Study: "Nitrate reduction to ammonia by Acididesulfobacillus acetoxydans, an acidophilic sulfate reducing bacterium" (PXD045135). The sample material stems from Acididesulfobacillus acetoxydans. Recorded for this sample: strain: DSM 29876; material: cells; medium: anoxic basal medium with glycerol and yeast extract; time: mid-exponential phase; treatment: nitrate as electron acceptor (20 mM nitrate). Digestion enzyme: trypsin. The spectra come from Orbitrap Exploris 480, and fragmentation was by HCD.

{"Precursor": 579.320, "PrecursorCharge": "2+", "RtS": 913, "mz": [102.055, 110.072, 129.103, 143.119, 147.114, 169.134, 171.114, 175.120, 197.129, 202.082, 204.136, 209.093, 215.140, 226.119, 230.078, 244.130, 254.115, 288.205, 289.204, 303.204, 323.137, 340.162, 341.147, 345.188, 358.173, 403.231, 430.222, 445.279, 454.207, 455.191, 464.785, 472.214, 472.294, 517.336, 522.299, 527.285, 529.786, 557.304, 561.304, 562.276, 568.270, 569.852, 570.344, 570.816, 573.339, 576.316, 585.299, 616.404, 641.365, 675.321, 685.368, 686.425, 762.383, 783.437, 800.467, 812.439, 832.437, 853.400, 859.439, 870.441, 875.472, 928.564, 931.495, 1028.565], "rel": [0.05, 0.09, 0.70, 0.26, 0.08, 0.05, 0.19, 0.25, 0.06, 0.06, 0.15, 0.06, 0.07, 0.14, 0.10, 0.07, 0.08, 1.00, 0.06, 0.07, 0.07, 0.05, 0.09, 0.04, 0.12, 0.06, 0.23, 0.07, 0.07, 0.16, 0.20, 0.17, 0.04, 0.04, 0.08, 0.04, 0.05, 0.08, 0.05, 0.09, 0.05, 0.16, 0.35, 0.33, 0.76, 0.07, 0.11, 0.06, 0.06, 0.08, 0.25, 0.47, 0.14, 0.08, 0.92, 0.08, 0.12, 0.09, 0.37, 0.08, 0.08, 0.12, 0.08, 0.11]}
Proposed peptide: NDKNIGLDLR 99%
PTMs: none; Elemental formula: C48H84N16O17; Intensity explained: 54%; Cleavages seen: 8 of 9; Protein: DegT/DnrJ/EryC1/StrS aminotransferase family (DEACI_2050, A0A8S0W5I8); Residues: 9-18; Protein's organism: Acididesulfobacillus acetoxydans; Measured neutral mass: 1156.625 Da; Termini: one end was not made by the enzyme; Order taken from the database: G6-L7
Annotated peaks:
175.120	y1
288.205	y2
403.231	y3
573.339	y5
686.425	y6
800.467	y7
928.564	y8
464.785	y8 2+
522.299	y9 2+
230.078	b2
358.173	b3
472.214	b4
585.299	b5
870.441	b8
783.437	y7-NH3
340.162	b3-H2O
341.147	b3-NH3
454.207	b4-H2O
455.191	b4-NH3
568.270	b5-NH3
202.082	a2
557.304	a5
143.119	int(IG-CO)
171.114	int(IG)
244.130	int(DK)